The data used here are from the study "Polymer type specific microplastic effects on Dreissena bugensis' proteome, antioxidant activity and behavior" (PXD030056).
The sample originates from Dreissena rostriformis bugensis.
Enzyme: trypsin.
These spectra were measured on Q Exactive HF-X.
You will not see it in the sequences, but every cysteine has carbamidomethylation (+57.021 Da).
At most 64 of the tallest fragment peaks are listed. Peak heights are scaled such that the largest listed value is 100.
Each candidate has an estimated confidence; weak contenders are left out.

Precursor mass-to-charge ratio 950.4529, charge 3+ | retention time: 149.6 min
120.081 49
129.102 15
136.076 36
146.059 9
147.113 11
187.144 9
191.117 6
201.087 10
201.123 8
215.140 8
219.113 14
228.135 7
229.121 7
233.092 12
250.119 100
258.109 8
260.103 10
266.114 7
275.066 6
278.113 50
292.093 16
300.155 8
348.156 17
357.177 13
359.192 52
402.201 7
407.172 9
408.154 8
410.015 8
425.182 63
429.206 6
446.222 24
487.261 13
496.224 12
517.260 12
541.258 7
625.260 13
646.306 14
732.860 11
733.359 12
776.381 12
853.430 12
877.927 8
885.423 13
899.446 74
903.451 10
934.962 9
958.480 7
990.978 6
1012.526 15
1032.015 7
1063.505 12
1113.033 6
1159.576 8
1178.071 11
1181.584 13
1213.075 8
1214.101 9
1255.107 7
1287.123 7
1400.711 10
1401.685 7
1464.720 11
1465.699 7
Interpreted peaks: 147.113 -> y1, 359.192 -> y3, 446.222 -> y4, 517.260 -> y5, 646.306 -> y6, 899.446 -> y9, 1012.526 -> y10, 1159.576 -> y11, 1464.720 -> y14, 732.860 -> y14(2+), 776.381 -> y15(2+), 885.423 -> y17(2+), 934.962 -> y18(2+), 1063.505 -> y20(2+), 1113.033 -> y21(2+), 1213.075 -> y23(2+), 278.113 -> b2, 425.182 -> b3, 496.224 -> b4, 625.260 -> b5, 129.102 -> y1-H2O, 429.206 -> y4-NH3, 1400.711 -> y14-CH4SO, 853.430 -> y17-CH4SO(2+), 260.103 -> b2-H2O, 407.172 -> b3-H2O, 408.154 -> b3-NH3, 250.119 -> a2, 191.117 -> internal-FA-CO, 201.087 -> internal-AE, 219.113 -> internal-FA, 228.135 -> internal-QV, 258.109 -> internal-EQ, 300.155 -> internal-AEV, 348.156 -> internal-FAE, 357.177 -> internal-VEQ, 541.258 -> internal-PGVEAS, 120.081 -> imm F, 136.076 -> imm Y, 733.359 -> y14(2+) iso1
Shortlist:
  NYFAEVEQVAFSPAHM[+15.9949]IPGVEASPDK [confident]
PTMs: oxidation on M16; Mass error: -0.3 ppm; Share of listed intensity explained: 79%; Bond coverage: 17 of 25; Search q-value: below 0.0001; Protein: Catalase (DPMN_042143, A0A9D4HWP6); Location: 321-346; Neutral mass: 2848.337 Da; Order not fixed by the main ion series: N1-Y2, E7-Q8, A10-F11, P13-H15, P18-V20, P24-D25